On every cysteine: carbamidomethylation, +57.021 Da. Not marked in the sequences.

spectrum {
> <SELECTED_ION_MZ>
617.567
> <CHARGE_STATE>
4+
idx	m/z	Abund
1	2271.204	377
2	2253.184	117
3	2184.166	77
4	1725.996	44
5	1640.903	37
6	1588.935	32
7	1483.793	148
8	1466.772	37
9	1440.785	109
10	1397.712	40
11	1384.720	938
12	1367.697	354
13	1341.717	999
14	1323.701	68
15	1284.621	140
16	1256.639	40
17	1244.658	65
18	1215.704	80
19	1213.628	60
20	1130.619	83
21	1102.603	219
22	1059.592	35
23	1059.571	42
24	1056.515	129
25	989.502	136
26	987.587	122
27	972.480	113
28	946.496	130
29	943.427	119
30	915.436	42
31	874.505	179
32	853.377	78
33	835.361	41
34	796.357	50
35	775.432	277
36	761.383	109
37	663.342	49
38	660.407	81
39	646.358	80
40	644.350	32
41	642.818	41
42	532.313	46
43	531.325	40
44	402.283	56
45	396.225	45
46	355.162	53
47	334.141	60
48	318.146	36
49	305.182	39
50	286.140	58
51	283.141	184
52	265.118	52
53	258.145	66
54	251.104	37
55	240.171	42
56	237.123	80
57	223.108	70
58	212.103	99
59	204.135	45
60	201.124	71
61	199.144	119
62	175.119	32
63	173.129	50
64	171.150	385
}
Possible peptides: not identified
Precursor neutral mass: 2466.239 Da

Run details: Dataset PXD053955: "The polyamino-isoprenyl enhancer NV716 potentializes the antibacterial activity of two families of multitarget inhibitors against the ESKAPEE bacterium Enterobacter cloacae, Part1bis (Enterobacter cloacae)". Taxon: Enterobacter cloacae. Sample details: strain: ATCC 23355; material: cell lysate; extract: streptavidin enrichment of click-labelled proteins. The protease used was trypsin. These spectra were measured on Q Exactive Plus. These are deconvoluted peaks, so an ion of higher charge, the precursor included, can appear at its 1+ m/z.